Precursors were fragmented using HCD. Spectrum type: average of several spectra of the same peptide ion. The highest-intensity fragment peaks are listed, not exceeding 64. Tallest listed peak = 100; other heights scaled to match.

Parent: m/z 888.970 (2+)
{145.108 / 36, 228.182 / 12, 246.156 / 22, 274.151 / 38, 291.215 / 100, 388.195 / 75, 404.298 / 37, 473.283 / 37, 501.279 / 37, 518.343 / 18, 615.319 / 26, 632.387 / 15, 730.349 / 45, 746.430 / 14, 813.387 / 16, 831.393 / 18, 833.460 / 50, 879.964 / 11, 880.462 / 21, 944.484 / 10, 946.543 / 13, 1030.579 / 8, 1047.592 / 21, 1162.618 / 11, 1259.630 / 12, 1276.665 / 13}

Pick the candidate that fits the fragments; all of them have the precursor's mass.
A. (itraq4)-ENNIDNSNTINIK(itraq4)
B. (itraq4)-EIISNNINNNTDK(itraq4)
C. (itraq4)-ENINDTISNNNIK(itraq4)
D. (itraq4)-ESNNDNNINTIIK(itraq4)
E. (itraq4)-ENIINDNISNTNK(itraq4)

(itraq4)-ENINDTISNNNIK(itraq4), option C.

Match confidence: 0.99
Fragment ions: 291.215 y1, 404.298 y2, 518.343 y3, 632.387 y4, 746.430 y5, 833.460 y6, 946.543 y7, 1047.592 y8, 1162.618 y9, 1276.665 y10, 274.151 b1, 388.195 b2, 501.279 b3, 615.319 b4, 730.349 b5, 831.393 b6, 944.484 b7, 813.387 b6-H2O, 246.156 a1, 473.283 a3, 879.964 precursor-H2O 2+, 880.462 precursor-NH3 2+, 145.108 intact tag